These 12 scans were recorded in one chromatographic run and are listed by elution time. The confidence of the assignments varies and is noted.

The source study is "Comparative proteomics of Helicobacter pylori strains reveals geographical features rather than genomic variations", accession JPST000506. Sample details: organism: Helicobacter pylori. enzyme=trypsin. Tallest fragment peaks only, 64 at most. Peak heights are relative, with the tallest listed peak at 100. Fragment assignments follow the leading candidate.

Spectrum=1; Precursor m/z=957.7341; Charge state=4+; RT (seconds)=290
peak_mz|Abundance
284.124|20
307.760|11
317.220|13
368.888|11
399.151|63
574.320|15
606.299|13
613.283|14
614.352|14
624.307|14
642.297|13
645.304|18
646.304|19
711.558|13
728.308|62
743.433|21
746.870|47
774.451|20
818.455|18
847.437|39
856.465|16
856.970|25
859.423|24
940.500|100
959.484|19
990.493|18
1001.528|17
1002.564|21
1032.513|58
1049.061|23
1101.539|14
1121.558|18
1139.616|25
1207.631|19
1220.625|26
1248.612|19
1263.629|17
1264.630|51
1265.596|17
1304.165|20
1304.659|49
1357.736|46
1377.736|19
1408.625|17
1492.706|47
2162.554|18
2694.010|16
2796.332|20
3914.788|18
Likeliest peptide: unassigned
Some peaks fit a peptide that may have been co-isolated: LPSVSFSVISMDLPFSQGQIC[+57.0215]GAEGIK, charge 3, m/z 956.48; its peaks: y(3) 317.220, y(6) 574.320, y(8) 847.437, y(10) 1032.513, b(12) 1263.629

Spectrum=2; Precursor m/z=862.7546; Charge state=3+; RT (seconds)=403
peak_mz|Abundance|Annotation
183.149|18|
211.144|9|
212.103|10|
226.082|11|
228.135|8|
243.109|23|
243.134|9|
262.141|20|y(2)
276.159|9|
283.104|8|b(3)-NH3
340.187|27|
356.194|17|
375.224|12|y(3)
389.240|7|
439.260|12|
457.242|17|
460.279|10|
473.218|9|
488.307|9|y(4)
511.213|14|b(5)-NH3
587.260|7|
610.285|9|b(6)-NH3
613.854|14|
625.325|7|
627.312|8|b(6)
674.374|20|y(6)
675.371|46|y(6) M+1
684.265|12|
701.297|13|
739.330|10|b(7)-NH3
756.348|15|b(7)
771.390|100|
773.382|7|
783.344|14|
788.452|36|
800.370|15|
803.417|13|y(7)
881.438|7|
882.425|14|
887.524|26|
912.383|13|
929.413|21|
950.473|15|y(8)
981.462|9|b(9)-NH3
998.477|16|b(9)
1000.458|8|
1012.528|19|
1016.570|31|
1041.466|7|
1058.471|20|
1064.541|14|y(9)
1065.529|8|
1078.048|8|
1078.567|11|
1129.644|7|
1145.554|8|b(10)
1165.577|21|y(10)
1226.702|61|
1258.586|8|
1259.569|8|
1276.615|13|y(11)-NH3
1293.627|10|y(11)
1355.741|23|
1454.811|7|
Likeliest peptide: QGNLDVELEFFQTNFEGEIIDK picked at isotope +1, probability 90%
Bond coverage: 13 of 21

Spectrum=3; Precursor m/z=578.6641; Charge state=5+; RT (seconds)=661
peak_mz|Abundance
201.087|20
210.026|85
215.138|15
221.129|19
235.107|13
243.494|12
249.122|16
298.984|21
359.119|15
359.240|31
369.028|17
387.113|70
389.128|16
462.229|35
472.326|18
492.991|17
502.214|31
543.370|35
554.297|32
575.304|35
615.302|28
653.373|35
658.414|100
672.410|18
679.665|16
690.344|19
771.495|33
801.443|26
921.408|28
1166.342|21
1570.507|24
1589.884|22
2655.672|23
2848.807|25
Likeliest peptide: not identified

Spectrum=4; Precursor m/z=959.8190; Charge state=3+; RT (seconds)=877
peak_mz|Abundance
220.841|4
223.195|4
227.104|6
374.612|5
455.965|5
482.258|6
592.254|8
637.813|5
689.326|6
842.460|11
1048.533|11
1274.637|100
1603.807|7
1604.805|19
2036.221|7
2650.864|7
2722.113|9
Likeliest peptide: no reliable match

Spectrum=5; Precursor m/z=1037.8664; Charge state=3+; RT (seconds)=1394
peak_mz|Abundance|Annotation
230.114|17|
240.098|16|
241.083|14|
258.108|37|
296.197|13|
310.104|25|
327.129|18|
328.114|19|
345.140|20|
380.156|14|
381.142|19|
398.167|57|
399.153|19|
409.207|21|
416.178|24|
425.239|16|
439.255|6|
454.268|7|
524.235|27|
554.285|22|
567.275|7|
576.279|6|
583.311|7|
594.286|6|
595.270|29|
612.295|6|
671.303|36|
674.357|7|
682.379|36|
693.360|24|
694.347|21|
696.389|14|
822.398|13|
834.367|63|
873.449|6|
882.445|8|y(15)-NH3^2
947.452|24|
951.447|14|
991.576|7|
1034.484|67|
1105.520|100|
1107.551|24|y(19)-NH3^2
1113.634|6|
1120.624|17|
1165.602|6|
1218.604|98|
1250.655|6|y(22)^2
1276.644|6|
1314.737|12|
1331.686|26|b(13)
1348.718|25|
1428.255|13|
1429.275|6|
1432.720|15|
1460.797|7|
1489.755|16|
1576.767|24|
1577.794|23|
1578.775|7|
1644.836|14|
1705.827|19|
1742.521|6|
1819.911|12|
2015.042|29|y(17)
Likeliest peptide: ELAIANGVLTDAYDIEANLYMNARIVMK, probability 30%

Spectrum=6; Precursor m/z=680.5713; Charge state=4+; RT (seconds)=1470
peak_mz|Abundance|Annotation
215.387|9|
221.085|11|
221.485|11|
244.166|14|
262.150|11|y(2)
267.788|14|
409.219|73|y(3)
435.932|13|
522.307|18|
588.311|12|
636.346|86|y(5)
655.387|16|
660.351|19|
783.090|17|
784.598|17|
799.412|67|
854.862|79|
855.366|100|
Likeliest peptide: FGVC[+57.0215]EGESVLEMQDYPKNLNFSR, probability 30%

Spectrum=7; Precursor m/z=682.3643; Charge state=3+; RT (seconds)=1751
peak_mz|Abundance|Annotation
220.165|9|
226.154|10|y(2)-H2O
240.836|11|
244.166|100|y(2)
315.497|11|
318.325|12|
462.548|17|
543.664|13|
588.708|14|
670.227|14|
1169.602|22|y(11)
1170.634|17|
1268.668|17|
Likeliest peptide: YKATLALDLANFSAHANPK, probability 60%

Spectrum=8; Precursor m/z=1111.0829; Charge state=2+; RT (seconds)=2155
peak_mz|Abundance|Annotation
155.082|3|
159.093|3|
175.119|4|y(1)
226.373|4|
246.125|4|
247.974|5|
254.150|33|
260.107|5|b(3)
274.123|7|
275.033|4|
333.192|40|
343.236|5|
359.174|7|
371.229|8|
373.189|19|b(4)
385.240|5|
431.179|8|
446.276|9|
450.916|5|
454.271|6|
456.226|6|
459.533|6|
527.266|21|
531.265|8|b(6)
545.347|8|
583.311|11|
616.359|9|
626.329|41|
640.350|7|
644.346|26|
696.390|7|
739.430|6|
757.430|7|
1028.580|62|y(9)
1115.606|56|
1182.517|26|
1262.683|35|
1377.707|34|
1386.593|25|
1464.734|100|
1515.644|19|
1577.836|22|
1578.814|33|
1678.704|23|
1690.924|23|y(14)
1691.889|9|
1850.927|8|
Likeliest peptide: MGAIASYYAHKIILTSDNPR, probability 35%

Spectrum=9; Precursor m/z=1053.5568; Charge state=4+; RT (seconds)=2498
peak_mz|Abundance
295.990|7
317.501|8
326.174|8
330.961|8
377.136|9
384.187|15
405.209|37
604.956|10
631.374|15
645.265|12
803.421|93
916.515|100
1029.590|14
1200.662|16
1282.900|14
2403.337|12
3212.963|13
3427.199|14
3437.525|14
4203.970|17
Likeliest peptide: none found

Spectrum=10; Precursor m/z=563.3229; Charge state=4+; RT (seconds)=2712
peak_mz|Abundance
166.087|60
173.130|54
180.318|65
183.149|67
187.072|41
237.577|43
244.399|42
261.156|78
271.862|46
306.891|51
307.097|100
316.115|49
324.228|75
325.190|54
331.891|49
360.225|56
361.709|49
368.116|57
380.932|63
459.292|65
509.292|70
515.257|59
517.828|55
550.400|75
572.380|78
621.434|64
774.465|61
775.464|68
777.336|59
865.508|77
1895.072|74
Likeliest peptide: no reliable match

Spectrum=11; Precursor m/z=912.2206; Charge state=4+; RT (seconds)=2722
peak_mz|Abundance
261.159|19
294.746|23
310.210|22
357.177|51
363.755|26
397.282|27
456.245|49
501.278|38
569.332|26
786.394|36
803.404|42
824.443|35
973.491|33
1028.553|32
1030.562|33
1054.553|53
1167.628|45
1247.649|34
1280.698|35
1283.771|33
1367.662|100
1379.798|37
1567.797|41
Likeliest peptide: no peptide assigned

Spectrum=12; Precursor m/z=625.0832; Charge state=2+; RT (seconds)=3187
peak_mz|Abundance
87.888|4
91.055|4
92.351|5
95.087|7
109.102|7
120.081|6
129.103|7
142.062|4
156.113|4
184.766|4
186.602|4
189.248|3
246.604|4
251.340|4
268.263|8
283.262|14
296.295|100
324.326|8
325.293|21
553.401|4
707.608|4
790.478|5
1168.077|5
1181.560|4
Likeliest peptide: unknown